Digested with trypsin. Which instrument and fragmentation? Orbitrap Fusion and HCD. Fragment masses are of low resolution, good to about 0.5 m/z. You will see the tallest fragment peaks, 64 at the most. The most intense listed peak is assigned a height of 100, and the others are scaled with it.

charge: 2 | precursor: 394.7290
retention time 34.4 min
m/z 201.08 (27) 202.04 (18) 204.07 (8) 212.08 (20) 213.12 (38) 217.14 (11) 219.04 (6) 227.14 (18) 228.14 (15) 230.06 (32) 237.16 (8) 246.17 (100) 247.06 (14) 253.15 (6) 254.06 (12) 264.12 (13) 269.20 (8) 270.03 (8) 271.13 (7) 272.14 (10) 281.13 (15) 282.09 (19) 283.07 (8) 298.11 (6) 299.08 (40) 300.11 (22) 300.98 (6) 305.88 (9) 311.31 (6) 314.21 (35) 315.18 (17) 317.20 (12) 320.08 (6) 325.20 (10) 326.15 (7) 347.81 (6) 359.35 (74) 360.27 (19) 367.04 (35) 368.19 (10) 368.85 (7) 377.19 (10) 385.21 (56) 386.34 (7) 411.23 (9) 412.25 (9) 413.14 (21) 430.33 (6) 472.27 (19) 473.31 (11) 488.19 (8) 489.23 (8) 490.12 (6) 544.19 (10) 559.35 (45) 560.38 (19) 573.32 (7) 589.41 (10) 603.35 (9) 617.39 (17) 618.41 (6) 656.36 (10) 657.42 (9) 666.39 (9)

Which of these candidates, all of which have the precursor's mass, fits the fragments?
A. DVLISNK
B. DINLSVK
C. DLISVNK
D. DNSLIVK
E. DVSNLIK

(D)
For the b and y ions, the match counts are 1 for A, 3 for B, 3 for C, 8 for D and 0 for E.

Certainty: good
Ion assignments:
b2-H2O 212.08
b2-NH3 213.12
b2 230.06
y2 246.17
b3-H2O 299.08
b3 317.20
y3 359.35
y3 13C 360.27
b4-H2O 412.25
b4-NH3 413.14
y4 472.27
y5 559.35
y5 13C 560.38
y6-NH3 656.36